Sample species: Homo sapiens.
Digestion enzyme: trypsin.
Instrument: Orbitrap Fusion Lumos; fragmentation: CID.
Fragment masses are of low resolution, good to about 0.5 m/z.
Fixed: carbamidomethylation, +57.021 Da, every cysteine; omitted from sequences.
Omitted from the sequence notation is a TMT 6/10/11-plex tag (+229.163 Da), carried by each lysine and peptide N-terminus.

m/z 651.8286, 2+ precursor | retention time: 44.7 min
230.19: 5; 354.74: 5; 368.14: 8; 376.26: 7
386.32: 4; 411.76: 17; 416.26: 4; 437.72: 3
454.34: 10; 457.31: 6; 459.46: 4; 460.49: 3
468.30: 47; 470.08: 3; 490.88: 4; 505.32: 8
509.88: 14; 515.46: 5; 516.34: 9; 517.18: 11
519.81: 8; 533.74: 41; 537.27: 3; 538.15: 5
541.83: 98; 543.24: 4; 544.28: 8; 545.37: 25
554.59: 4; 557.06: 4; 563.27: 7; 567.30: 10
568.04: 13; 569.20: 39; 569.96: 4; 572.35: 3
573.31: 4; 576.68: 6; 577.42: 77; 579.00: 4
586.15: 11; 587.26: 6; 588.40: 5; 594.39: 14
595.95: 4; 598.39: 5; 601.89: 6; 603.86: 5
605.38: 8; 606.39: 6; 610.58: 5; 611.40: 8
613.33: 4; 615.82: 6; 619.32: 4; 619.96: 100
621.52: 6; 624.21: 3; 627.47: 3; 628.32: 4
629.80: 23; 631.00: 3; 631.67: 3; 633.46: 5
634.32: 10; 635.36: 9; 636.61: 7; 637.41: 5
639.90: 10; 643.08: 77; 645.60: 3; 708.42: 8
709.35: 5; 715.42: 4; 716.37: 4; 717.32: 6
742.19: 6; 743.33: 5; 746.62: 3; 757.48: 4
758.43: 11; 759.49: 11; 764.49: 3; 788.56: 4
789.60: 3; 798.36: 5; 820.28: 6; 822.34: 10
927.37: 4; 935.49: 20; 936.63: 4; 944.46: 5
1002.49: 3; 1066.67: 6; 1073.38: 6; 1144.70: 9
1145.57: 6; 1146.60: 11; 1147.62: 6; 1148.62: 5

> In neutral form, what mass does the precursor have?
1301.643 Da, found by subtracting 1.00728 from the m/z and multiplying the difference by 2.

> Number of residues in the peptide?
It has 10 residues.

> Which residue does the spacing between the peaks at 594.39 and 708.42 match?
The difference is 114.03, which corresponds to asparagine (N), residue mass 114.04.

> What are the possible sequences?
GVAHNNLM[Oxidation]AM
Match probability: 90%
Runners-up: GVAHNNLMAM[Oxidation], probability 5%

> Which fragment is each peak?
368.14	y3
386.32	b2
411.76	b6 2+
457.31	b3
468.30	b7 2+
541.83	b8 2+
577.42	b9 2+
594.39	b4
643.08	precursor-H2O 2+
708.42	b5
822.34	b6
935.49	b7
936.63	b7 iso1

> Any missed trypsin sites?
Missed cleavages: none.

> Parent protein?
Complement C4-A (C4A, P0C0L4), residues 1211 to 1220; it is shared, with other genes numbering 1.

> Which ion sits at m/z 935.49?
The ion b7 accounts for m/z 935.49: the first 7 residues (GVAHNNL), charge 1+.